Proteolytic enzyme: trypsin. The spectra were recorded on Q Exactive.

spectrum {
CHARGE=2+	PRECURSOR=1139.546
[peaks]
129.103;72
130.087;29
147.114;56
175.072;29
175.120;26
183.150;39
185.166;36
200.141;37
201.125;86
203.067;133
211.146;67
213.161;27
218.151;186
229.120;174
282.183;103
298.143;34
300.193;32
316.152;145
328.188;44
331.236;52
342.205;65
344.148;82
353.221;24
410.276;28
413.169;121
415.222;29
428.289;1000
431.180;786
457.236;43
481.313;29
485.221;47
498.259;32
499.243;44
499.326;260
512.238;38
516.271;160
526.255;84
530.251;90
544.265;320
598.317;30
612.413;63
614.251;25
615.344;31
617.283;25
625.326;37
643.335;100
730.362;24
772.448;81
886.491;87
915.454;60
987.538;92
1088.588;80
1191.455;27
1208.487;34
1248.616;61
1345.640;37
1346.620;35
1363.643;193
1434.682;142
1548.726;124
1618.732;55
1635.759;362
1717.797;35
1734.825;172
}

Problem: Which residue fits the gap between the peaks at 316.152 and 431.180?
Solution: A residue mass of 115.027, that of aspartate (D), matches the observed gap of 115.028.

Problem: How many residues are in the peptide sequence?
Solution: Residue count: 21.

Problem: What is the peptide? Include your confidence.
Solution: SDLDIVSNAS[Formyl]C[Carbamidomethyl]TTNC[Carbamidomethyl]LAPLAK
Confidence in the match: probable

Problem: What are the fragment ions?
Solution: 428.289: y4 | 431.180: b4 | 1635.759: y15 | 544.265: b5 | 499.326: y5 | 1363.643: y12 | 218.151: y2 | 229.120: DL internal | 1734.825: y16 | 516.271: a5 | 316.152: b3 | 1434.682: y13 | 203.067: b2 | 1548.726: y14 | 413.169: b4-H2O | 282.183: LAP internal | 643.335: b6 | 987.538: y9 | 886.491: y8 | 201.125: y2-NH3 | 526.255: b5-H2O | 344.148: DLD internal | 772.448: y7 | 1088.588: y10 | 129.103: y1-H2O | 211.146: PL internal | 342.205: LDI internal | 612.413: y6 | 1248.616: y11 | 915.454: b9 | 147.114: y1 | 1618.732: y15-NH3 | 331.236: y3 | 328.188: DIV internal | 457.236: DLDI internal | 183.150: PL-CO internal | 1345.640: y12-H2O | 625.326: b6-H2O | 200.141: y2-H2O | 185.166: IV-CO internal | 1717.797: y16-NH3 | 1346.620: y12-NH3 | 298.143: b3-H2O | 300.193: IVS internal | 175.072: a2 | 130.087: y1-NH3 | 415.222: DIVS internal | 410.276: y4-H2O | 213.161: IV internal | 353.221: APLA internal | 730.362: b7

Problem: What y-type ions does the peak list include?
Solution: y1, y2, y3, y4, y5, y6, y7, y8, y9, y10, y11, y12, y13, y14, y15 and y16.